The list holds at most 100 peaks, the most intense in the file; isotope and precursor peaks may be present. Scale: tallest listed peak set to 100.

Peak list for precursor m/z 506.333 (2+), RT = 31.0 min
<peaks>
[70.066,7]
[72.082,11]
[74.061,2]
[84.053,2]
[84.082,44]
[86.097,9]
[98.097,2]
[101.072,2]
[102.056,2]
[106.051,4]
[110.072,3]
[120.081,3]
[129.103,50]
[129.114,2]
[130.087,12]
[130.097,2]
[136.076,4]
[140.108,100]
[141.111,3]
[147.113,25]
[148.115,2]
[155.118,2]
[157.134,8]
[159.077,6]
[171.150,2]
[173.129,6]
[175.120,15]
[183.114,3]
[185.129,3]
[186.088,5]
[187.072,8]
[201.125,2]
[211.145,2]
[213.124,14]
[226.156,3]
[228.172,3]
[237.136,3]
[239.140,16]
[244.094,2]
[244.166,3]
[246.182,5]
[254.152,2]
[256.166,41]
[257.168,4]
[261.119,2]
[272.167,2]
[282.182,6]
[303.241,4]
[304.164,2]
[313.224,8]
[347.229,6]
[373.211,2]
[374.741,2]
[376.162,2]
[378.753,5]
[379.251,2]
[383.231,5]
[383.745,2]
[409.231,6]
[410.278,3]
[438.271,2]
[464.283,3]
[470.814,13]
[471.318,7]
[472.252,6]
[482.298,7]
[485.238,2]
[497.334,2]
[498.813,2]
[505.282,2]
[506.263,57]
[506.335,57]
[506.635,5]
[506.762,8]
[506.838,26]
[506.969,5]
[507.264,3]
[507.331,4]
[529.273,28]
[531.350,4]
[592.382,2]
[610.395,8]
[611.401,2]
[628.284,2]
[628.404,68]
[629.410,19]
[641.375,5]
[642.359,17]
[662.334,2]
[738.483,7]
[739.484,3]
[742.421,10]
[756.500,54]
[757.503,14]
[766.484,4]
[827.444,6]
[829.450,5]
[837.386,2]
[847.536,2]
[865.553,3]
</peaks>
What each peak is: [(628.404, "y5"), (506.335, "precursor^2"), (756.500, "y6"), (129.103, "y1-18"), (84.082, "imm(K-17)"), (256.166, "b2"), (506.838, "precursor^2+i"), (147.113, "y1"), (629.410, "y5+i"), (239.140, "b2-17"), (757.503, "y6+i"), (470.814, "y7^2"), (130.087, "y1-17"), (72.082, "imm(V)"), (610.395, "y5-18"), (70.066, "imm(P)"), (471.318, "y7^2+i"), (738.483, "y6-18"), (482.298, "PK[+56.0262]TV internal"), (347.229, "y3"), (383.231, "PK[+56.0262]T internal"), (246.182, "y2"), (378.753, "y6^2"), (531.350, "y4"), (766.484, "b6"), (257.168, "b2+i"), (739.484, "y6-18+i"), (464.283, "b4-17"), (228.172, "a2"), (865.553, "b7"), (410.278, "K[+56.0262]KP internal"), (74.061, "imm(T)"), (379.251, "y6^2+i"), (383.745, "b6^2"), (374.741, "b6-18^2"), (611.401, "y5-18+i"), (847.536, "b7-18"), (148.115, "y1+i")]
First choice: AK[+56.0262]KPK[+56.0262]TVK
Reliability: probable, 90%
Next best: none found
PTMs: propionylation on K2 and propionylation on K5; Chemical formula: C47H86N12O12; Calculated monoisotopic mass: 1010.6488 Da; Share of listed intensity explained: 55%; Bond coverage: 7 of 7; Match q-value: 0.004; Protein match: Histone H1.0 (H1-0, P07305); Location: 157-164; Observed mass: 1010.651 Da; Order taken from the database: none

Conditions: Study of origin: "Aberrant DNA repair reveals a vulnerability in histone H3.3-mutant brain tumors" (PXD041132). Biological source: Homo sapiens. Sample details: strain: U2OS; material: cells (histone gel bands from total extract). The protease used was trypsin. Mass spectrometer: Q Exactive HF. Fragmentation method: HCD.